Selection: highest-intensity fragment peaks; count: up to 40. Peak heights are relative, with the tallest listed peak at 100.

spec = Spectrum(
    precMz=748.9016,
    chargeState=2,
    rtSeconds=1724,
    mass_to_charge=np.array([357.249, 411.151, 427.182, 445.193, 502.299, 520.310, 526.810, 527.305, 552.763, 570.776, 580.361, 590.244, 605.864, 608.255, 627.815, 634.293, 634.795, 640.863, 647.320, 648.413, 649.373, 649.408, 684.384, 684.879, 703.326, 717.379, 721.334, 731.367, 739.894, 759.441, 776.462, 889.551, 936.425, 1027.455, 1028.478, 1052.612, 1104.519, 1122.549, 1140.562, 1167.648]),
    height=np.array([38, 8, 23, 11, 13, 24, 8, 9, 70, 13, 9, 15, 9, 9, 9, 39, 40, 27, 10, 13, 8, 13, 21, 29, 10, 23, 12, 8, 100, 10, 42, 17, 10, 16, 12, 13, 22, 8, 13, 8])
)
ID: ESLDYIQKYPLK
Estimated confidence: very high
Could also be: n/a
Elemental formula: C70H109N15O21
Precursor error: -2.4 ppm
Matched intensity: 57%
Bond coverage: 9 of 11
Precursor neutral mass: 1495.789 Da
Assignments: precursor-H2O²⁺ at 739.894 | y6 at 776.462 | y3 at 357.249 | y10²⁺ at 640.863 | y4 at 520.310 | b4-H2O at 427.182 | y11²⁺ at 684.384 | y7 at 889.551 | b5-H2O at 590.244 | y5 at 648.413 | b9 at 1140.562 | b9²⁺ at 570.776 | y8 at 1052.612 | y4-H2O at 502.299 | b6 at 721.334 | b4 at 445.193 | y6-NH3 at 759.441 | b6-H2O at 703.326 | b5 at 608.255 | b9-H2O at 1122.549 | y9 at 1167.648 | y8²⁺ at 526.810

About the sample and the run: Organism(s): Flavobacterium sp. F52. Experimental condition: material: whole cells; medium: minimal A medium with glucose. The peptides result from digestion with trypsin. Spectra were acquired on Orbitrap Fusion.